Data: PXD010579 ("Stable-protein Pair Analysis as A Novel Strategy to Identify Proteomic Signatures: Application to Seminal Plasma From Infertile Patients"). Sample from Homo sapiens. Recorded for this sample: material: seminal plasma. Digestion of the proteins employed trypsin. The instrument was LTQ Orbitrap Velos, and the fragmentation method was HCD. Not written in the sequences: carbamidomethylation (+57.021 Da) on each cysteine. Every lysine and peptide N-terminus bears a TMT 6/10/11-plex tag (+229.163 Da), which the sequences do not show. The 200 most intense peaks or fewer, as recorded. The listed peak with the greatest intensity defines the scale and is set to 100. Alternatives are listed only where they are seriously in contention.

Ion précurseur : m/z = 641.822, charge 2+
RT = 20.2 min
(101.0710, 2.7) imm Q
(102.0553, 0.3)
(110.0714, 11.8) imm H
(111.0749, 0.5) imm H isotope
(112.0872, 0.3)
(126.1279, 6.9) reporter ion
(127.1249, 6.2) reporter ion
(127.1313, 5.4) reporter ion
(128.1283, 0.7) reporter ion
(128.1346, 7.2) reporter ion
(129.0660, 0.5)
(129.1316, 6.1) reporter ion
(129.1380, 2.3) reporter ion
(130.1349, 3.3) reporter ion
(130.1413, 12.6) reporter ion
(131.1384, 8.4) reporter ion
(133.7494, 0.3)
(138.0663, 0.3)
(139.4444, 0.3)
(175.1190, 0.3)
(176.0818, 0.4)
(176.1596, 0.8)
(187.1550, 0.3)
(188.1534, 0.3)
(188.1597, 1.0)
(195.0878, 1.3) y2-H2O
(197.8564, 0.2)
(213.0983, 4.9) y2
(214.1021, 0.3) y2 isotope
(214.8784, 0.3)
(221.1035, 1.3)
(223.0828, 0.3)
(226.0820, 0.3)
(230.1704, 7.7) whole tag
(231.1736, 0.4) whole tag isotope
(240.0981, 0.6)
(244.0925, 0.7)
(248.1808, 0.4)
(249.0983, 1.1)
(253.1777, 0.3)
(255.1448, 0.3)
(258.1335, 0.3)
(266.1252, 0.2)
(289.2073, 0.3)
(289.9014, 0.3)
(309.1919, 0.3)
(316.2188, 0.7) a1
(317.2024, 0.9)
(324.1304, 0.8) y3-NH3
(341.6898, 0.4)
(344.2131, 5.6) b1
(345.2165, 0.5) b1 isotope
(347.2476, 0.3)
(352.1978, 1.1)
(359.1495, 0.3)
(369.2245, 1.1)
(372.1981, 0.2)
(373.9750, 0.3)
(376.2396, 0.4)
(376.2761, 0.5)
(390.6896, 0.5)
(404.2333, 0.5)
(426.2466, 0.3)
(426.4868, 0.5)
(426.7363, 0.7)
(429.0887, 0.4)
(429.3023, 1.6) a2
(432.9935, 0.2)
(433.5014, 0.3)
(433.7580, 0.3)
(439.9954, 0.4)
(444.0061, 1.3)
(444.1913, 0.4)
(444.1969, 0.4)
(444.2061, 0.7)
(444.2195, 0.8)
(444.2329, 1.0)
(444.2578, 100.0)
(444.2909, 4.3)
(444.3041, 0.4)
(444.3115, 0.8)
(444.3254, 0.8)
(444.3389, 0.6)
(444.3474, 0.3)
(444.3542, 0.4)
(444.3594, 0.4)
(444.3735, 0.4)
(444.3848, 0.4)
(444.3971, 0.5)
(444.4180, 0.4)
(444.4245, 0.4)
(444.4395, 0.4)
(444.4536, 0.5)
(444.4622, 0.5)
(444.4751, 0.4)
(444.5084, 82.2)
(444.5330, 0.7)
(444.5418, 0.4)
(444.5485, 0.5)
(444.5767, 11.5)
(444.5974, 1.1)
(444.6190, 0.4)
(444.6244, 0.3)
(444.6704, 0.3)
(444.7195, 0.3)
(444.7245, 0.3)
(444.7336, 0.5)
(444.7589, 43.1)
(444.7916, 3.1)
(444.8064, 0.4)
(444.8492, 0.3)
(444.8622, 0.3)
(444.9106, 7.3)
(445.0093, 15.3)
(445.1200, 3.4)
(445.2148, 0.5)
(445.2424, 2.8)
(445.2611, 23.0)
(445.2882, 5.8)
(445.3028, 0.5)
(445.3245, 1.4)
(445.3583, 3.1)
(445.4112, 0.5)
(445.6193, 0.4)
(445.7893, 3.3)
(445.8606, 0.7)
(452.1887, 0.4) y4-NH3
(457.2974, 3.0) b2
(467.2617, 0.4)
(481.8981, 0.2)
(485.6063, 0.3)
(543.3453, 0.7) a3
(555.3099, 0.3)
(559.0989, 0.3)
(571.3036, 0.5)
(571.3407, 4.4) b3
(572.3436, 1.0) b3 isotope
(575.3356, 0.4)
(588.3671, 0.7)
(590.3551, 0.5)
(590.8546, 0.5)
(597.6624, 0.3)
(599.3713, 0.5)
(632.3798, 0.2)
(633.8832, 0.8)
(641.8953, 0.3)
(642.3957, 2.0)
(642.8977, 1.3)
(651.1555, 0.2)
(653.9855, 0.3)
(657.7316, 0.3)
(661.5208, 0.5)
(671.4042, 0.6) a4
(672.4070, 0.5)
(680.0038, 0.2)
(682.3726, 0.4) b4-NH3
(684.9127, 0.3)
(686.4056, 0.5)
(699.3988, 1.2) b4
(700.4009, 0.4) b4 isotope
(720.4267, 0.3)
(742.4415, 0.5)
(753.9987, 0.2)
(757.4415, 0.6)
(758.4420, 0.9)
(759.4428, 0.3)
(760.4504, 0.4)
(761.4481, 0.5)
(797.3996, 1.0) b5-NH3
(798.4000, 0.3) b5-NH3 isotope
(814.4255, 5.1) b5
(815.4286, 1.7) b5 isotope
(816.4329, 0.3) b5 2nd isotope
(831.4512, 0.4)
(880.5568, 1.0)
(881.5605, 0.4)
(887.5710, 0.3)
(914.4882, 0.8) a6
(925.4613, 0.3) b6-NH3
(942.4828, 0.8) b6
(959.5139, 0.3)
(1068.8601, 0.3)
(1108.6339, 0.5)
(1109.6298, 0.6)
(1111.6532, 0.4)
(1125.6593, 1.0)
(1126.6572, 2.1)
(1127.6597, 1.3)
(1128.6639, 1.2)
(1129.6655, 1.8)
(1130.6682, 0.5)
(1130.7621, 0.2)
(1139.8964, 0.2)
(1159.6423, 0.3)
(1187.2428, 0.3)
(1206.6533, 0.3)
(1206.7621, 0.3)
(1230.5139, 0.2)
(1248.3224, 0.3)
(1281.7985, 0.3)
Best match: NLNQDQQHG
Certainty: 90%
Matched intensity: 24%
Protein: Semenogelin-1 (SEMG1, P04279)
Protein positions: 272-280
Neutral mass: 1281.629 Da
Cleavage: one end was not made by the enzyme